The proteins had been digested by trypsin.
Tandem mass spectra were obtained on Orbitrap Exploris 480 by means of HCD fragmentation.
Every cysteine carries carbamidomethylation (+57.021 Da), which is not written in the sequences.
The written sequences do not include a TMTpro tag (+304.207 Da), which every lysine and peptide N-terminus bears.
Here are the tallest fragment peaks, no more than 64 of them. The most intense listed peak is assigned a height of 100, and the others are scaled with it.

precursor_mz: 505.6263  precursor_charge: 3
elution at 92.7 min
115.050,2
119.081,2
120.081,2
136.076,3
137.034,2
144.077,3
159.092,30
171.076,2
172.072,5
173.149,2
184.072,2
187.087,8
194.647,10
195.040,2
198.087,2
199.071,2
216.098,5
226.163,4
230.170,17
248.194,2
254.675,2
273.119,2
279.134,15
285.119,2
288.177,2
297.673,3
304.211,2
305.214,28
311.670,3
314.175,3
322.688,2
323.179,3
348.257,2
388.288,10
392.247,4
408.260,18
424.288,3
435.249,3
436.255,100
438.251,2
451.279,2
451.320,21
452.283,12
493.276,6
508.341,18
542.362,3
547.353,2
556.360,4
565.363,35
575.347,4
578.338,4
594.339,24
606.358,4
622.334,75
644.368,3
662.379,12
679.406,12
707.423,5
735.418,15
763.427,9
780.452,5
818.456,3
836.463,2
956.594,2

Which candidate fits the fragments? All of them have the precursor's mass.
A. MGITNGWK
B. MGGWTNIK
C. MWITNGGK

Answer: C (MWITNGGK).

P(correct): 99%
Ion assignments:
- int(GG), 115.050
- int(NG-28), 144.077
- W immonium, 159.092
- int(NG), 172.072
- int(TN-18), 198.087
- int(TN), 216.098
- y1^2+, 226.163
- y2^2+, 254.675
- int(TNG), 273.119
- tag ion, 305.214
- a1, 408.260
- b1, 436.255
- y1, 451.320
- y2, 508.341
- y3-18, 547.353
- y3, 565.363
- a2, 594.339
- b2, 622.334
- y4-17, 662.379
- y4, 679.406
- a3, 707.423
- b3, 735.418
- y5-17, 763.427
- y5, 780.452
- b4-18, 818.456
- b4, 836.463